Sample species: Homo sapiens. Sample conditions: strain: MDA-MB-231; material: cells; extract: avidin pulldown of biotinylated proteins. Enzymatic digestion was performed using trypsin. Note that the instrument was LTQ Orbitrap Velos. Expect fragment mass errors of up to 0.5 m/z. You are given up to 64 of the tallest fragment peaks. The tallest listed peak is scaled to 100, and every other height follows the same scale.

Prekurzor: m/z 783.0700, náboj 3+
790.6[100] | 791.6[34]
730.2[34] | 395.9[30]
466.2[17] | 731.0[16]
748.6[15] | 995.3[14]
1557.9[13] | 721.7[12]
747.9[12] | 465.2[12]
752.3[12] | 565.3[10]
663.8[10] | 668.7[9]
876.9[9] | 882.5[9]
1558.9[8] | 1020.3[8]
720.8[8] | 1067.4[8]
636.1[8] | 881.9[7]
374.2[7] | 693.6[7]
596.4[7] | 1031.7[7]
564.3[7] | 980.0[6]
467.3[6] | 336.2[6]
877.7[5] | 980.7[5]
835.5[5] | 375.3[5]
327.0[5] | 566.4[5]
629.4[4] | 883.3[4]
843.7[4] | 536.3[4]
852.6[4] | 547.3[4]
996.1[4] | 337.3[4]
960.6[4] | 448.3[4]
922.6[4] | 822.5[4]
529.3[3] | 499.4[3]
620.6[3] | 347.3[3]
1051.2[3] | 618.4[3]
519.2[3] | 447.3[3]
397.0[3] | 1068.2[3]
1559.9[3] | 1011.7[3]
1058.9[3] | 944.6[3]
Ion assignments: 499.4 (y5) | 596.4 (y6) | 693.6 (y7) | 347.3 (y7²⁺) | 790.6 (y8) | 395.9 (y8²⁺) | 980.0 (y19²⁺) | 730.2 (b14²⁺) | 1557.9 (b15) | 876.9 (b17²⁺) | 720.8 (b14-H2O²⁺) | 791.6 (y8+i) | 1558.9 (b15+i)
Plausible peptides:
1. TLSSPSNRPSGE[Carbamidomethyl]TSVPPPPAVGR: unlikely, 20%
2. [Carbamidomethyl]-TLSSPSNRPSGETSVPPPPAVGR: unlikely, 10%